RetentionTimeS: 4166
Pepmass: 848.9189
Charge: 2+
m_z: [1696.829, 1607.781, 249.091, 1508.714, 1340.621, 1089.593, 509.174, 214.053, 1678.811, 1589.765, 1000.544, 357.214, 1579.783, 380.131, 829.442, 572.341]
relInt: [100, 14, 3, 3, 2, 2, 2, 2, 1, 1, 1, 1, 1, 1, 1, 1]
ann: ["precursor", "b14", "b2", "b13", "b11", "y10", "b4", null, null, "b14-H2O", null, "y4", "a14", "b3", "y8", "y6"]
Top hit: TM(ox)MEVFLQEKSPAVA
ID confidence: fairly high, 90%
Alternative assignments: TMM(ox)EVFLQEKSPAVA, very low, 5%
Modifications: oxidation on M2 | Mass error: +1.2 ppm | Matched intensity: 97% | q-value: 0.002 | From protein: Ubiquitin-associated protein 2-like (UBAP2L, Q14157) | Location: 429-443 | Organism: Homo sapiens

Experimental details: The sample comes from Homo sapiens. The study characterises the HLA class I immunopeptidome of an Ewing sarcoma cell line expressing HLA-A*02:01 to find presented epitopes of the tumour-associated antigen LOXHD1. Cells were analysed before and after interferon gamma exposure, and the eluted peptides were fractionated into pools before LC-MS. Experimental condition: run type: fraction series; strain: SK-N-MC expressing HLA-A*02:01; material: cells; health: Ewing sarcoma; treatment: untreated; extract: HLA class I peptides (bb7.2 immunoprecipitation); fraction: 10. Enzyme: none (no digestion step). Instrument: Orbitrap Fusion.